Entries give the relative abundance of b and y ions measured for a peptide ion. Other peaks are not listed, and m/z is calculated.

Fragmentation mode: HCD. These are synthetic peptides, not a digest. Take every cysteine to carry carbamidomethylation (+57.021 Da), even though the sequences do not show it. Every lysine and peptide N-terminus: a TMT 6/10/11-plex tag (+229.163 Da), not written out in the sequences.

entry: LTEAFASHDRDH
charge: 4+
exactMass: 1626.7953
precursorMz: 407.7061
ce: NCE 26
MZ	INTENSITY	Ion
156.077	0.120	y1
271.104	0.010	y2
271.620	0.040	y4++
279.791	0.010	y7+++
328.814	0.200	y8+++
340.149	0.200	y5++
343.254	0.360	b1
352.493	0.060	y9+++
383.665	0.450	y6++
419.184	1.000	y7++
427.205	0.070	y3
444.302	0.500	b2
492.718	0.980	y8++
528.236	0.590	y9++
542.232	0.130	y4
573.345	0.850	b3
592.758	0.090	y10++
644.382	0.370	b4
679.291	0.060	y5
766.323	0.100	y6
791.450	0.020	b5
837.360	0.040	y7

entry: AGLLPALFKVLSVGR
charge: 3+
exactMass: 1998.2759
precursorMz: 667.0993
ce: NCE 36
MZ	INTENSITY	Ion
120.081	0.060	F immonium
175.119	0.270	y1
232.140	0.100	y2
301.207	0.240	b1
331.209	0.070	y3
358.229	0.160	b2
418.241	0.180	y4
471.313	0.600	b3
494.329	0.070	y7++
531.325	0.170	y5
567.863	0.130	y8++
584.397	0.940	b4
624.406	0.140	y9++
630.393	0.190	y6
659.924	0.040	y10++
681.450	0.030	b5
685.452	0.470	b9++
708.450	1.000	y11++
734.986	0.330	b10++
752.487	0.330	b6
764.992	0.310	y12++
791.528	0.220	b11++
821.534	0.080	y13++
835.044	0.230	b12++
850.045	0.350	y14++
865.571	0.140	b7
884.579	0.100	b13++
913.089	0.270	b14++
987.651	0.130	y7
1012.639	0.050	b8
1134.720	0.160	y8
1247.804	0.090	y9
1318.841	0.080	y10
1415.894	0.540	y11
1528.978	0.040	y12

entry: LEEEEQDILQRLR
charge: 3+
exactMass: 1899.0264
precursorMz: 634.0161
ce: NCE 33
MZ	INTENSITY	Ion
175.119	0.230	y1
222.656	0.010	y3++
286.685	0.020	y4++
288.203	0.050	y2
399.769	1.000	y6++
444.304	0.020	y3
457.283	0.040	y7++
472.297	0.080	b2
521.312	0.250	y8++
572.363	0.020	y4
585.833	0.150	y9++
601.339	0.120	b3
650.354	0.080	y10++
685.447	0.030	y5
714.876	0.050	y11++
730.382	0.150	b4
779.397	0.050	y12++
798.531	0.010	y6
806.923	0.080	b11++
859.425	0.100	b5
863.465	0.080	b12++
987.483	0.010	b6
1102.510	0.160	b7
1215.594	0.010	b8

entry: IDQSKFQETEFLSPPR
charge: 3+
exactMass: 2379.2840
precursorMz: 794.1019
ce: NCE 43
MZ	INTENSITY	Ion
175.119	0.460	y1
272.172	0.150	y2
343.254	0.390	b1
369.224	0.680	y3
456.257	0.290	y4
458.281	1.000	b2
515.818	0.280	b5++
569.341	0.130	y5
586.340	0.220	b3
589.353	0.160	b6++
653.382	0.230	b7++
673.372	0.150	b4
716.409	0.330	y6
717.903	0.230	b8++
768.427	0.180	b9++
832.948	0.360	b10++
845.452	0.120	y7
897.983	0.020	y13++
906.483	0.080	b11++
946.499	0.170	y8
962.012	0.030	y14++
1019.526	0.040	y15++
1075.542	0.100	y9
1203.600	0.070	y10
1350.669	0.080	y11

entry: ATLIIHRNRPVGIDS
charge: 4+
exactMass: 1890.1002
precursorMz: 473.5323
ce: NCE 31
MZ	INTENSITY	Ion
106.050	0.181	y1
221.077	0.060	y2
301.207	0.012	b1
402.255	0.108	b2
435.609	0.012	b9+++
500.982	0.012	b11+++
515.339	0.157	b3
519.990	0.325	b12+++
557.684	0.241	b13+++
575.807	0.036	y10++
596.026	1.000	b14+++
628.423	0.036	b4
632.349	0.072	y11++
688.891	0.024	y12++
779.481	0.012	b12++

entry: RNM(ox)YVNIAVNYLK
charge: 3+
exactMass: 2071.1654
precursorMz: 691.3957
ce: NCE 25
MZ	INTENSITY	Ion
376.276	0.438	y1
489.360	0.562	y2
512.266	0.188	b6++
568.808	0.375	b7++
604.326	0.938	b8++
652.423	0.312	y3
653.861	1.000	b9++
710.882	0.562	b10++
766.466	0.750	y4
792.414	0.500	b11++
848.956	0.250	b12++
865.534	0.312	y5
936.572	0.188	y6
1207.646	0.125	b8
1306.714	0.062	b9